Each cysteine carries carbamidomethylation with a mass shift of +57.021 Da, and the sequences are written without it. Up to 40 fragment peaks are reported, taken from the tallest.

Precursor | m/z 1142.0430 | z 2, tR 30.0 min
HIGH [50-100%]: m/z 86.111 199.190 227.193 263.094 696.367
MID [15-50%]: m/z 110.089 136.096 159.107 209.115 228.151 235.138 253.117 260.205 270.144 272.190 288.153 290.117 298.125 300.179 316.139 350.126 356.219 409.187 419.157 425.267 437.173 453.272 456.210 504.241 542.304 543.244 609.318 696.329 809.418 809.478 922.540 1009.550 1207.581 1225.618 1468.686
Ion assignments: 260.205 [y2] | 609.318 [y5] | 696.367 [y6] | 809.418 [y7] | 922.540 [y8] | 1009.550 [y9] | 356.219 [b3] | 542.304 [b4] | 199.190 [a2]
Top candidate: LLEWLNNEM[+15.9949]DSLISSDFLK (confidence 90%)
Error: -18.7 ppm; Matched intensity: 24%; Cleavages seen: 8 of 18; Neutral mass: 2282.071 Da; Residues whose order the peaks leave open: L1-E3, L5-D10, S15-F17, L18-K19

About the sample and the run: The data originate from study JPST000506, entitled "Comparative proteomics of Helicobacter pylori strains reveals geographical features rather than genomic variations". Sample conditions: organism: Helicobacter pylori. The sample was digested using trypsin.